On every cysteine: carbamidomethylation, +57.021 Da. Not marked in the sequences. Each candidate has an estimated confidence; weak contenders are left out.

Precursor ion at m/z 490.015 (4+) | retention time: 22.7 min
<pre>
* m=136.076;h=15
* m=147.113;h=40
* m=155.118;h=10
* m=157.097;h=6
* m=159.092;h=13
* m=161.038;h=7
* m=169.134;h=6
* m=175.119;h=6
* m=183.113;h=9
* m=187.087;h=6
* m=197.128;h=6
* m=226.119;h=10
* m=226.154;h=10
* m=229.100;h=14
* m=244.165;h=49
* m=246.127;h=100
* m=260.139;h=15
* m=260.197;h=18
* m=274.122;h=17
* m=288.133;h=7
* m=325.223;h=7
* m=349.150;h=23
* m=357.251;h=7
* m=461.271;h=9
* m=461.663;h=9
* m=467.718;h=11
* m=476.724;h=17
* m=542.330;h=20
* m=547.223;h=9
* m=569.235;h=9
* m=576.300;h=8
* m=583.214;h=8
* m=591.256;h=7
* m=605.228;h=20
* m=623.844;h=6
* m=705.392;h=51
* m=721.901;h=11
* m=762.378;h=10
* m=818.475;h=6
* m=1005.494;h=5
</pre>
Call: (carb)-IDDKPVKIDKWDGSAVK
Chance of being right: 99%
Mods: carbamylation on the N-terminus; Molecular formula: C87H141N23O28; Backbone bonds with an ion: 8 of 16; Protein's organism: Homo sapiens; Precursor neutral mass: 1956.031 Da
Fragment annotation: {"y1": 147.113, "b1": 157.097, "immonium W": 159.092, "y5": 461.271, "y6": 576.300, "y11(2+)": 623.844, "y13(2+)": 721.901, "y7": 762.378, "y9": 1005.494}

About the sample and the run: Source organism: Homo sapiens. Recorded for this sample: material: lung tissue; clinical group: lung squamous cell carcinoma tumor; method: label-free LC-MS/MS, Q Exactive, basic reversed-phase fractionation; fraction: bRPLC fraction 02. Digestion protease: trypsin. Fragmentation technique: HCD.